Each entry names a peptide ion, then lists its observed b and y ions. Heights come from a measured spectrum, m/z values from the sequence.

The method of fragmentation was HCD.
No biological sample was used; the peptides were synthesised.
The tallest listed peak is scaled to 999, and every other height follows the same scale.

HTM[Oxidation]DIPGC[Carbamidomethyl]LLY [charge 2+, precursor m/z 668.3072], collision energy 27
182.081 390 y1+
295.165 344 y2+
464.686 205 b8++
501.176 76 b4+
521.228 95 b9++
577.770 59 b10++
614.260 905 b5+
722.354 347 y6+
768.334 167 b7+
928.365 835 b8+
1041.449 999 b9+
1154.533 124 b10+

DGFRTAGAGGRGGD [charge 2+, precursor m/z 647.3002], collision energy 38
134.045 29 y1+
173.056 10 b2+
191.066 21 y2+
248.088 21 y3+
320.124 14 b3+
404.189 6 y4+
417.199 3 b9++
461.210 8 y5+
476.225 34 b4+
487.742 17 y11++
518.232 37 y6+
523.760 53 b11++
552.271 9 b12++
561.276 12 y12++
577.273 8 b5+
580.781 74 b13++
589.269 27 y7+
589.787 999 y13++
646.290 107 y8+
648.310 14 b6+
705.331 17 b7+
717.327 99 y9+
776.369 32 b8+
818.375 128 y10+
833.390 18 b9+
890.411 24 b10+

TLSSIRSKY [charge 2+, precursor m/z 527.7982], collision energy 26
182.081 135 y1+
215.139 403 b2+
302.171 48 b3+
310.176 9 y2+
389.203 9 b4+
397.208 14 y3+
420.732 243 y7++
437.261 80 b8++
477.274 98 y8++
553.309 43 y4+
658.388 19 b6+
666.393 36 y5+
745.420 14 b7+
753.425 134 y6+
840.457 999 y7+
873.515 41 b8+

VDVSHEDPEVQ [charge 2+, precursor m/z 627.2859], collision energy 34
147.076 999 y1+
215.103 53 b2+
246.145 281 y2+
314.171 11 b3+
375.187 2 y3+
391.669 22 b7++
401.203 9 b4+
440.196 20 b8++
472.240 32 y4+
504.717 13 b9++
538.262 98 b5+
667.305 177 b6+
782.332 466 b7+
853.369 2 y7+
879.384 40 b8+
940.401 4 y8+
1008.427 366 b9+
1039.469 4 y9+
1107.495 56 b10+
1154.496 3 y10+

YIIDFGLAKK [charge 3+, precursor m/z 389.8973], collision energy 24
147.113 148 y1+
258.679 60 y5++
275.208 34 y2+
277.155 288 b2+
332.213 205 y6++
346.245 99 y3+
389.727 426 y7++
390.239 320 b3+
446.269 999 y8++
459.329 50 y4+
502.811 179 y9++
505.266 63 b4+
516.350 260 y5+
663.419 193 y6+
778.446 774 y7+
891.530 51 y8+

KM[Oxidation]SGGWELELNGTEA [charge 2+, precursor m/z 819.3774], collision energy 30
219.098 345 y2+
276.138 193 b2+
320.145 253 y3+
377.167 159 y4+
420.191 33 b4+
453.213 165 b8++
477.213 96 b5+
491.210 269 y5+
517.734 313 b9++
574.276 139 b10++
604.294 188 y6+
631.298 107 b11++
659.808 365 b12++
663.292 336 b6+
710.332 124 b13++
733.336 66 y7+
792.334 686 b7+
905.419 610 b8+
1034.461 999 b9+
1147.545 539 b10+
1261.588 250 b11+
1318.610 86 b12+
1419.657 46 b13+

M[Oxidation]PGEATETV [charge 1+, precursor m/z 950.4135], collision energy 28
219.134 106 y2+
245.095 377 b2+
302.117 97 b3+
431.159 791 b4+
502.197 999 b5+
520.261 100 y5+
603.244 446 b6+
732.287 710 b7+
803.378 322 y8+
833.335 388 b8+

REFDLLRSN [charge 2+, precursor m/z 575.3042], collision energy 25
133.061 109 y1+
220.093 75 y2+
465.761 241 b7++
509.277 204 b8++
548.246 999 b4+
602.362 910 y5+
661.330 72 b5+
774.414 73 b6+
864.457 58 y7+
993.500 101 y8+

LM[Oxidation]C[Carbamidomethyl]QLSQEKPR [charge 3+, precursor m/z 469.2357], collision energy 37
175.119 850 y1+
261.127 687 b2+
272.172 952 y2+
372.704 256 y6++
400.267 328 y3+
529.309 425 y4+
573.290 277 y9++
657.368 479 y5+
744.400 999 y6+
857.484 608 y7+

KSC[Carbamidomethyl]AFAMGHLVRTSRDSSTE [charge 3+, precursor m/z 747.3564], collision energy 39
148.060 564 y1+
216.134 254 b2+
249.108 123 y2+
694.350 122 y12++
722.861 285 y13++
781.332 132 y7+
788.381 479 y14++
823.899 717 y15++
882.380 230 y8+
897.434 780 y16++
932.952 534 y17++
1012.967 536 y18++
1056.484 999 y19++

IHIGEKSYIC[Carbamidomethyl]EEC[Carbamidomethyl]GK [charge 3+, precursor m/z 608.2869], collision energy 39
147.113 310 y1+
204.134 241 y2+
251.150 999 b2+
364.165 518 y3+
364.234 122 b3+
493.208 173 y4+
550.298 21 b5+
622.250 142 y5+
637.281 33 y10++
782.281 518 y6+
786.855 24 y13++
895.365 192 y7+
928.489 34 b8+
1058.428 125 y8+
1145.460 133 y9+

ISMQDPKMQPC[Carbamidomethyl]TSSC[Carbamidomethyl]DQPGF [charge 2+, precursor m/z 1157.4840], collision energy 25
223.108 32 y2+
320.160 999 y3+
448.219 75 y4+
460.222 44 b4+
575.249 330 b5+
810.309 42 y7+
870.363 227 y15++
931.438 75 b8+
933.878 89 b16++
997.907 512 b17++
998.388 387 y9+
1046.434 42 b18++
1057.426 90 y18++
1059.496 514 b9+
1074.944 39 b19++
1255.472 354 y11+
1316.580 26 b11+
1417.627 35 b12+
1739.719 82 y15+
1994.807 42 b17+